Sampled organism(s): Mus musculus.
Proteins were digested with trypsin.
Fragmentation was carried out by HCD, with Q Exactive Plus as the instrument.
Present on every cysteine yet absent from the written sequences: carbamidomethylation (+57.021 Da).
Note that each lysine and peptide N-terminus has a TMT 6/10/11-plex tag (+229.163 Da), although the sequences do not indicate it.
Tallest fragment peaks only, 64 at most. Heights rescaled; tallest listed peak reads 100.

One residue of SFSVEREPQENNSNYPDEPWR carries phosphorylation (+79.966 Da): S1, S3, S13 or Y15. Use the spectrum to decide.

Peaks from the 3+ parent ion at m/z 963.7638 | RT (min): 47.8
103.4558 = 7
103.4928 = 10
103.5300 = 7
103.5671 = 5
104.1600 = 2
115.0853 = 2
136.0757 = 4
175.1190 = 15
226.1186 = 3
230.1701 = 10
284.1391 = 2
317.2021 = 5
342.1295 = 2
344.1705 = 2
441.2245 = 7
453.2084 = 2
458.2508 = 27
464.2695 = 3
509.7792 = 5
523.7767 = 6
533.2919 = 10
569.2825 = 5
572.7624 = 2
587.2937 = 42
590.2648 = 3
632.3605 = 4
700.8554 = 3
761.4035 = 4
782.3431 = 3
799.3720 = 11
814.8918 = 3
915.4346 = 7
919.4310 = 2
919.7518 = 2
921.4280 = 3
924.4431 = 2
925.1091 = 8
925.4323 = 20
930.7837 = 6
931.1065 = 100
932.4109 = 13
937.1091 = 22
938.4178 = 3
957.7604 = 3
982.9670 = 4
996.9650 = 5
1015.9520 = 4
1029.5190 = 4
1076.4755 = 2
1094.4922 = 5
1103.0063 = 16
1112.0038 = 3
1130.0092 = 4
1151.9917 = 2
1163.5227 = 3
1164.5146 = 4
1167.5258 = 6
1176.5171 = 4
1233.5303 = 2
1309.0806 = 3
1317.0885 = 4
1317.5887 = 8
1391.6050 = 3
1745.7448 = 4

Putting the modification on S3 matches b1+ at 317.2021 and b2+ at 464.2695; putting it on S1 does not. The modification must be on S3, not on S13, to fit y16++ at 1015.9520, y18++ at 1130.0092 and y14+ at 1745.7448. A fit to y16++ at 1015.9520, y18++ at 1130.0092 and y14+ at 1745.7448 is obtained with S3 and not with Y15. SFS(ph)VEREPQENNSNYPDEPWR, modified at S3.

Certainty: 99%
Peak labels:
175.1190: y1+
458.2508: y3+
587.2937: y4+
799.3720: y6+
1076.4755: y8+
1163.5227: y9+
1391.6050: y11+
1745.7448: y14+
1015.9520: y16++
1130.0092: y18++
317.2021: b1+
464.2695: b2+
572.7624: b7++
1094.4922: b16++
1151.9917: b17++
344.1705: y2-NH3+
441.2245: y3-NH3+
569.2825: y4-H2O+
782.3431: y6-NH3+
1164.5146: y19-H3PO4++
533.2919: b3-H3PO4+
632.3605: b4-H3PO4+
761.4035: b5-H3PO4+
523.7767: b7-H3PO4++
700.8554: b10-H3PO4++
814.8918: b12-H3PO4++
915.4346: b14-H3PO4++
996.9650: b15-H3PO4++
1103.0063: b17-H3PO4++
1167.5258: b18-H3PO4++
1309.0806: b20-H3PO4++
931.1065: precursor-H3PO4+++
957.7604: precursor-H2O+++
226.1186: int. PQ
284.1391: int. PW
342.1295: int. PDE
136.0757: imm(Y)
230.1701: tag ion